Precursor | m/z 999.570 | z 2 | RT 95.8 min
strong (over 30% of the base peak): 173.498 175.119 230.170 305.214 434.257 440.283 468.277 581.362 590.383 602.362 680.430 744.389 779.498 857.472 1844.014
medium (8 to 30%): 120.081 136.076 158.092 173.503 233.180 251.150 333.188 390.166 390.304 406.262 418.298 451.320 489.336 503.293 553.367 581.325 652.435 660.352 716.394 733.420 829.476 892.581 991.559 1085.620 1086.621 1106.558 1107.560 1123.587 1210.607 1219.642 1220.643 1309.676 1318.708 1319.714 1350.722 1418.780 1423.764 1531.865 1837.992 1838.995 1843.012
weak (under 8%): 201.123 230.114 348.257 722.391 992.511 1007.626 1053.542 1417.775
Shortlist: {"[TMTpro]-YLVVLNFQDVGLSAR": 0.99}
Modified residues: a TMTpro tag on the N-terminus
Bond coverage: 10 of 14
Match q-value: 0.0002
From protein: Amino acid transporter heavy chain SLC3A2 (Slc3a2, Q794F9)
Organism: Rattus norvegicus
Observed mass: 1997.125 Da
Order not shown by the fragments: F7-D9, G11-L12, S13-A14
Fragment matches: 175.119 [y1 +R], 333.188 [y3 +SA], 503.293 [y5 +GL], 602.362 [y6 +V], 992.511 [y9 +FQD], 1106.558 [y10 +N], 1219.642 [y11 +L], 1318.708 [y12 +V], 1417.775 [y13 +V], 468.277 [b1 +[TMTpro]-Y], 581.362 [b2 +L], 680.430 [b3 +V], 779.498 [b4 +V], 892.581 [b5 +L], 158.092 [y1-NH3], 440.283 [a1], 553.367 [a2], 652.435 [a3], 120.081 [imm(F)], 136.076 [imm(Y)], 305.214 [tag ion], 1107.560 [y10 13C], 1319.714 [y12 13C]

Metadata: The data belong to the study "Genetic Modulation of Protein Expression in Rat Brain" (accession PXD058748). Sampled organism(s): Rattus norvegicus. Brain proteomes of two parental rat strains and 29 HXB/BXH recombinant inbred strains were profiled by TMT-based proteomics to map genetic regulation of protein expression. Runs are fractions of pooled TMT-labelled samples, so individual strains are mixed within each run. The sample: material: whole brain. The digesting enzyme was trypsin. Fragmentation was carried out by HCD, with Orbitrap Fusion as the instrument.